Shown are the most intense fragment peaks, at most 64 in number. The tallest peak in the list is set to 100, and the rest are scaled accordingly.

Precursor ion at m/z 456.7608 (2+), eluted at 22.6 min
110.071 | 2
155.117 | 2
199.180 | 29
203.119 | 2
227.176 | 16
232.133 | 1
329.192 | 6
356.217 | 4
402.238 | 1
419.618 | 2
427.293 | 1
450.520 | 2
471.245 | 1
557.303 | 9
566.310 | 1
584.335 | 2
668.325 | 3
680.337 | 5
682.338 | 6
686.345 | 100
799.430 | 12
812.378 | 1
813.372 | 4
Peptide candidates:
1) IIEVEGPR | near certain
Modifications: none
Monoisotopic mass: 911.5076 Da
Precursor error: -0.6 ppm
Matched intensity: 84%
Bond coverage: 4 of 7
Protein: 60S ribosomal protein (CEY00_Acc01296, A0A2R6QPS0)
Organism: Actinidia chinensis
Residues the ladder does not order: V4-E5, G6-R8
Assignments: 199.180 = a2 | 227.176 = b2 | 329.192 = y3 | 356.217 = b3 | 471.245 = internal-IEVE | 557.303 = y5 | 686.345 = y6 | 799.430 = y7

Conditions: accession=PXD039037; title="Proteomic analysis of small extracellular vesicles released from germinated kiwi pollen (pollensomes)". The analysed material came from Actinidia chinensis. Sample details: material: extracellular vesicles from pollen; treatment: germinated pollen; medium: germination medium (10% sucrose, boric acid, calcium nitrate). Protein cleavage by trypsin. Mass spectrometer: TripleTOF 6600.